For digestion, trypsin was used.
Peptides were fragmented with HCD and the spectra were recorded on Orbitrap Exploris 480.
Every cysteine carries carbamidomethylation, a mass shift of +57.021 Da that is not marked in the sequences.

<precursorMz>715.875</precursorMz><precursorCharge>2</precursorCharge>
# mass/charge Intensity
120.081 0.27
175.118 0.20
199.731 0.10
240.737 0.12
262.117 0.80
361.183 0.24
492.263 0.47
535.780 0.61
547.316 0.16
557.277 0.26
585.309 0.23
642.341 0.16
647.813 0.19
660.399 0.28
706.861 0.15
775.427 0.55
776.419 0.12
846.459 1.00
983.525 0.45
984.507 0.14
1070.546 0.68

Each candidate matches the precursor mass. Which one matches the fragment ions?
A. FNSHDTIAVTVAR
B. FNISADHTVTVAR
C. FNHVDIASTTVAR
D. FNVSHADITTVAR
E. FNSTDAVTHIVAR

Choice D (FNVSHADITTVAR). Number of matched b and y ions: 4 for A, 4 for B, 5 for C, 13 for D and 4 for E.

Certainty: 0.99
Peak labels: 120.08: imm F; 175.12: y1; 262.12: b2; 361.18: b3; 492.26: y9^2+; 535.78: y10^2+; 547.32: y5; 585.31: y11^2+; 642.34: y12^2+; 660.40: y6; 706.86: precursor-H2O^2+; 775.43: y7; 846.46: y8; 983.53: y9; 1070.55: y10